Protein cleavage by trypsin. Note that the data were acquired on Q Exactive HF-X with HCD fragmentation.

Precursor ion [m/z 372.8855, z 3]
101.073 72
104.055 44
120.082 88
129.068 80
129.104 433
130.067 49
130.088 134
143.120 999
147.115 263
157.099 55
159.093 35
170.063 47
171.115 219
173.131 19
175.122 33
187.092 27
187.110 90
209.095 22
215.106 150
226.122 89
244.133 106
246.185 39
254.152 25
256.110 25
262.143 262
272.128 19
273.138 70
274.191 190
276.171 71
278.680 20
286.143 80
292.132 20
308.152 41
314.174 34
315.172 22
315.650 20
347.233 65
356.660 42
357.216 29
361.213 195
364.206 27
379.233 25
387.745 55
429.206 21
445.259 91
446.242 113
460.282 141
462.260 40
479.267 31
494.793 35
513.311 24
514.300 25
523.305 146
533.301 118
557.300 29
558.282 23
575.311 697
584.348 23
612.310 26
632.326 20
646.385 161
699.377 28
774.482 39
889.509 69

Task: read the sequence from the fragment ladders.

The precursor m/z of 372.8855 at charge 3+ translates to a neutral mass of 1115.635 Da.

y ions in order from the C-terminus, measured from water plus a proton (19.018):
y1 147.115: +128.097 = K
y2 246.185: +99.070 = V
y3 347.233: +101.048 = T
y4 462.260: +115.027 = D
y5 533.301: +71.041 = A
y6 646.385: +113.084 = L/I
y7 774.482: +128.097 = K
y8 889.509: +115.027 = D
What remains between the final y ion and the whole peptide (MH+)? 227.13 = a gap that fits A + R, or L/I + N, or Q + V (order open)

Reading from the N-terminal end, the b series starts at a proton (1.007):
b(n) 129.068: +128.061 = a gap that fits Q, or A + G (order open)
b(n) 584.348: +455.280 = a gap, left open

From b 129.068, y 889.509 and the neutral mass: 99.07 = V

That gives <128.061>VDKLADTVK; these steps do not settle the rest. I and L are not distinguished.

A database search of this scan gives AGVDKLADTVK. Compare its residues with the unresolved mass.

AG accounts for the 128.061 gap (calc. 128.059).
Whole peptide: calculated 1115.619 Da, measured 1115.635.

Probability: 0.99
Fragment matches:
mz,ion
101.073,a2
129.068,b2
129.104,y1-H2O
130.088,y1-NH3
147.115,y1
246.185,y2
272.128,int. GVD
347.233,y3
357.216,int. DKL
379.233,y7-NH3++
387.745,y7++
445.259,y8++
462.260,y4
494.793,y9++
514.300,y10-H2O++
523.305,y10++
533.301,y5
584.348,b6
646.385,y6
774.482,y7
889.509,y8